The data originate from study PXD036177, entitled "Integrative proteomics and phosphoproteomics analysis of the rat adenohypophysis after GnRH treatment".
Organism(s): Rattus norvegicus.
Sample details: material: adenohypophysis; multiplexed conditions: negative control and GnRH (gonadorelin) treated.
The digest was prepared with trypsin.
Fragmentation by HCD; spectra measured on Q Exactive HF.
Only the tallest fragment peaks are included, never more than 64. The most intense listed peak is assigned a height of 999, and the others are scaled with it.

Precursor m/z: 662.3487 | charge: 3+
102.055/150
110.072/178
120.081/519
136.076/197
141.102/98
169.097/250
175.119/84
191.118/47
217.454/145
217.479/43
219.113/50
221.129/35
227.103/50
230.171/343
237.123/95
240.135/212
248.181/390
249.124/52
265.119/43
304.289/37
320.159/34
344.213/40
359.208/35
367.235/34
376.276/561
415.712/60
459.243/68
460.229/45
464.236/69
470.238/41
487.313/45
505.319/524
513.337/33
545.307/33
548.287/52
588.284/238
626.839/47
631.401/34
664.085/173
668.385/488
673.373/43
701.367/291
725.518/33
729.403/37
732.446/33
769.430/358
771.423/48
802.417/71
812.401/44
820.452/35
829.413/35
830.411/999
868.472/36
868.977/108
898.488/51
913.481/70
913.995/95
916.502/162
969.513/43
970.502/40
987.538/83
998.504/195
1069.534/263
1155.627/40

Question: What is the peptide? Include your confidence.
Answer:
1) [TMT6plex]-NDEIEPAAFTYEK[TMT6plex]	0.99

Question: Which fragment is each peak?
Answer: 102.055: E immonium; 120.081: F immonium; 136.076: Y immonium; 141.102: internal-PA-CO; 169.097: internal-PA; 191.118: internal-AF-CO; 219.113: internal-AF; 221.129: internal-FT-CO; 227.103: internal-EP; 230.171: whole tag; 237.123: internal-TY-CO; 240.135: internal-PAA; 249.124: internal-FT; 265.119: internal-TY; 320.159: internal-AFT; 344.213: b1; 376.276: y1; 459.243: b2; 487.313: y2-H2O; 505.319: y2; 588.284: b3; 668.385: y3; 673.373: a4; 701.367: b4; 769.430: y4; 802.417: a5; 812.401: b5-H2O; 830.411: b5; 898.488: y5-H2O; 916.502: y5; 970.502: y6-NH3; 987.538: y6; 998.504: b7; 1069.534: b8; 1155.627: y8

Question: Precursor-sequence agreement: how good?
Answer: A theoretical m/z of 662.3471 puts the error at +2.4 ppm.